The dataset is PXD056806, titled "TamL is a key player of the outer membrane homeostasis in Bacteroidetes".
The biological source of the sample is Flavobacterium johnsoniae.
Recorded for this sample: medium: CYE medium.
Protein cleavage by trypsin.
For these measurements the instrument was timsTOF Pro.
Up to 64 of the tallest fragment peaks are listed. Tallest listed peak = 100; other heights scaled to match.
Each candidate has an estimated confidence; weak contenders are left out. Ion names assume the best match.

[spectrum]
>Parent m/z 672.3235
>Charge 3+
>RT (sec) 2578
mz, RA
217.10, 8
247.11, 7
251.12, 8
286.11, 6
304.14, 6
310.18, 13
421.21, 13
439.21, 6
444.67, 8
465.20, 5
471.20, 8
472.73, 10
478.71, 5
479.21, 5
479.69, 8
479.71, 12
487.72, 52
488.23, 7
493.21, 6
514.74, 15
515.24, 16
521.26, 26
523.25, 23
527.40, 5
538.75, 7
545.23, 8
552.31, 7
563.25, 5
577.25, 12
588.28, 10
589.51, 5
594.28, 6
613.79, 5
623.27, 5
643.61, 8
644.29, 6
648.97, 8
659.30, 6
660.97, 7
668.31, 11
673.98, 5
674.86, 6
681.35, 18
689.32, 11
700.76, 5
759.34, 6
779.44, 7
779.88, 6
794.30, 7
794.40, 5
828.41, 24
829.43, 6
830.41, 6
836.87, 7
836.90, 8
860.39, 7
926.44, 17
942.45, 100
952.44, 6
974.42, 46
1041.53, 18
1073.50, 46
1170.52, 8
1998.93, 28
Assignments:
310.18: y2+
439.21: y3+
552.31: y4+
681.35: y5+
828.41: y6+
942.45: y7+
1041.53: y8+
521.26: y8++
251.12: b4++
588.28: b5+
689.32: b6+
860.39: b8+
974.42: b9+
487.72: b9++
1073.50: b10+
594.28: b11++
421.21: y3-H2O+
478.71: b9-H2O++
479.21: b9-NH3++
1170.52: b11-NH3+
659.30: b12-NH3++
779.88: b14-H2O++
Possible identities:
#1 TRNESTGNNVNFELEYK (confidence 0.99)
Molecular formula: C85H131N25O32 | Mass error: +4.7 ppm | Neutral mass: 2013.949 Da | Residues the ladder does not order: T1-E4, G7-N8, Y16-K17